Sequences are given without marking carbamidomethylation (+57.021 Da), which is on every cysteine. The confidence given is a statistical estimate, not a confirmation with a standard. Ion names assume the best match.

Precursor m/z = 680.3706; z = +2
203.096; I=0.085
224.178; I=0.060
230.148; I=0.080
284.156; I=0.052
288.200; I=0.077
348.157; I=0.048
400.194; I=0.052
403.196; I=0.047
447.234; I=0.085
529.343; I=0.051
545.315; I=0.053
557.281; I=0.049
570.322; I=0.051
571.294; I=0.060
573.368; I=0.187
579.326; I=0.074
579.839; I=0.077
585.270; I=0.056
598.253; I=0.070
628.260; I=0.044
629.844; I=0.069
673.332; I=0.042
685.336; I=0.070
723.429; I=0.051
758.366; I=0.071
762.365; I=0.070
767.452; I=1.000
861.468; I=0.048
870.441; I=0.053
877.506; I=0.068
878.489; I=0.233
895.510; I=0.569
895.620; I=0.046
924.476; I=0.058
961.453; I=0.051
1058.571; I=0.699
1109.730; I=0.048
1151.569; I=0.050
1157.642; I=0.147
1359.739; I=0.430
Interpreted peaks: b3-H2O+ at 284.156; y2+ at 288.200; y10-H2O++ at 570.322; y5+ at 573.368; y10++ at 579.326; y11++ at 629.844; y7+ at 767.452; y8-H2O+ at 877.506; y8-NH3+ at 878.489; y8+ at 895.510; y9+ at 1058.571; y10+ at 1157.642; p+ at 1359.739
Proposed peptides:
  TTVYQGHTALLR, probability 99%
PTMs: none | Elemental formula: C60H98N18O18 | Precursor mass error: -2.9 ppm | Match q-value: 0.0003 | Measured neutral mass: 1358.727 Da | Residues the ladder does not order: G6-H7, T8-L10, L11-R12

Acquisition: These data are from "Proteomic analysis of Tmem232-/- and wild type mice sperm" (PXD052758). Species: Mus musculus. Recorded for this sample: material: sperm from caudal epididymis; time: 8 weeks old; multiplexed genotypes: Tmem232 knockout and wild type. Digestion: trypsin. Instrument of acquisition: timsTOF Pro. Where isotope peaks gave a fragment's charge, it was converted to its singly charged m/z.